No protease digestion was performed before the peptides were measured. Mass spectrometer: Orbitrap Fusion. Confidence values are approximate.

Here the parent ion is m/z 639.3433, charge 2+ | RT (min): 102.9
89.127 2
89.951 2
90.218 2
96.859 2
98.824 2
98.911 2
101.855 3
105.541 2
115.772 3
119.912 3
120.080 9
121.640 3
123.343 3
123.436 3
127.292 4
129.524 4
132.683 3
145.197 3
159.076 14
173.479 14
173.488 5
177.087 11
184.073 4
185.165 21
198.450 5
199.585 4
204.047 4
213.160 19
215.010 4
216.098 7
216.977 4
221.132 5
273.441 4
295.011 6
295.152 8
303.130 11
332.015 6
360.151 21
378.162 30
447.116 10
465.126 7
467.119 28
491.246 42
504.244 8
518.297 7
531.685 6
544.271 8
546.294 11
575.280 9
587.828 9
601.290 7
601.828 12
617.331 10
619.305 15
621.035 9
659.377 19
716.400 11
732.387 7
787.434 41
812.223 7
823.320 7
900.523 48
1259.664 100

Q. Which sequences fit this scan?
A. VLADFLGAIGSGTG
Reliability: secure, 99%

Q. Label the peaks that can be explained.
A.
120.080: Imm-F
159.076: y2-H2O
177.087: y2
185.165: a2
213.160: b2
216.098: y3-H2O
303.130: y4-H2O
360.151: y5-H2O
378.162: y5
491.246: y6
518.297: a5
544.271: y7-H2O
546.294: b5
601.290: y8-H2O
619.305: y8
659.377: b6
716.400: b7
732.387: y9
787.434: b8
900.523: b9

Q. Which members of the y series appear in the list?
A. y2, y5, y6, y8 and y9.